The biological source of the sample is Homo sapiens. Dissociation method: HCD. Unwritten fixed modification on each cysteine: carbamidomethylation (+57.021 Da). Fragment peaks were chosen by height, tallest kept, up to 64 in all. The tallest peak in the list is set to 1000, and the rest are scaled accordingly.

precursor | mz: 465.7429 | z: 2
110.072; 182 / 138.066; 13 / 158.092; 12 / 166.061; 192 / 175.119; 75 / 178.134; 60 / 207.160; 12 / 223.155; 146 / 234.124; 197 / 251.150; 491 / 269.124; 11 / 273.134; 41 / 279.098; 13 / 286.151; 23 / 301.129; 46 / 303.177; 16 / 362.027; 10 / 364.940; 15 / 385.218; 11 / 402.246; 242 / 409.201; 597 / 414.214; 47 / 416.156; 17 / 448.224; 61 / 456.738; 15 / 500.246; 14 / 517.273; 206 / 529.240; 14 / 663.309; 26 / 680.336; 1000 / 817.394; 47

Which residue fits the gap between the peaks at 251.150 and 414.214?
Difference 163.064, in line with tyrosine (Y) (residue mass 163.063).

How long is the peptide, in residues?
Residue count: 7.

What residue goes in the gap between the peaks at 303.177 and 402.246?
Spacing 99.069 -> valine (V), residue mass 99.068.

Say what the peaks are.
m/z 680.336: y5
m/z 409.201: y6++
m/z 251.150: b2
m/z 402.246: y3
m/z 517.273: y4
m/z 110.072: immonium H
m/z 223.155: a2
m/z 175.119: y1
m/z 817.394: y6
m/z 414.214: b3
m/z 301.129: internal-HY
m/z 273.134: internal-HY-CO
m/z 663.309: y5-NH3
m/z 286.151: y2-NH3
m/z 416.156: internal-HYD
m/z 303.177: y2
m/z 456.738: precursor-H2O++
m/z 500.246: y4-NH3
m/z 529.240: b4
m/z 279.098: internal-YD
m/z 158.092: y1-NH3
m/z 385.218: y3-NH3

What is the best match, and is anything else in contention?
  LHYDVQR (secure, 99%)

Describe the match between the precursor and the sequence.
That is an error of -0.7 ppm, since the calculated m/z is 465.7432.

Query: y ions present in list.
y1, y2, y3, y4, y5 and y6.